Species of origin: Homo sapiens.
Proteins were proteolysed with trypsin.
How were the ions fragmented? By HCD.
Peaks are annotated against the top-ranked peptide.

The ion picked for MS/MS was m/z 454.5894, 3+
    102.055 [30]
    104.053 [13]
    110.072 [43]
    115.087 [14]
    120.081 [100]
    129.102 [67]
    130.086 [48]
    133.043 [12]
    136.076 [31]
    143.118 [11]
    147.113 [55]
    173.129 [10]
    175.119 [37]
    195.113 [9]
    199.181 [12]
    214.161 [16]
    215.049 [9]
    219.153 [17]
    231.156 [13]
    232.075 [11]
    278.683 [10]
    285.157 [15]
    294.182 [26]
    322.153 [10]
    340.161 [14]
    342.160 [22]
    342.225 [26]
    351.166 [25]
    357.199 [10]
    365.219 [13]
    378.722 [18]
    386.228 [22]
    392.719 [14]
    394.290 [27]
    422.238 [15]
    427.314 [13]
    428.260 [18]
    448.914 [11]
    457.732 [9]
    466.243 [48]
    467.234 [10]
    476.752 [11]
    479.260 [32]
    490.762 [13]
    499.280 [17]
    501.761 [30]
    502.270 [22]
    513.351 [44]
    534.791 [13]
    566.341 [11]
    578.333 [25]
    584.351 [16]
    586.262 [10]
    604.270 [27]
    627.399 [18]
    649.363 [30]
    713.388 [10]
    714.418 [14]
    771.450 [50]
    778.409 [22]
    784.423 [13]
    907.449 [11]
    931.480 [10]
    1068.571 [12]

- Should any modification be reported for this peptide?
  No, nothing to report.

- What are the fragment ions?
  147.113 y1+
294.182 y2+
365.219 y3+
479.260 y4+
578.333 y5+
649.363 y6+
778.409 y7+
907.449 y8+
342.225 b3+
584.351 b5+
713.388 b6+
357.199 b6++
784.423 b7+
392.719 b7++
499.280 b9++
1068.571 b10+
534.791 b10++
129.102 y1-H2O+
130.086 y1-NH3+
501.761 y9-H2O++
219.153 b4-H2O++
566.341 b5-H2O+
490.762 b9-NH3++
448.914 precursor-NH3+++
285.157 internal-AVN
102.055 imm E
120.081 imm F

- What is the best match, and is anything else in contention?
    RGKIEEAVNAFK (99%)

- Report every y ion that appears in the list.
  y1, y2, y3, y4, y5, y6, y7 and y8.

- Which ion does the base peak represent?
  The signal at m/z 120.081 is annotated imm F: the immonium ion of phenylalanine.

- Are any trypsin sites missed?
  Yes, 2; the enzyme did not cut after R1 and K3.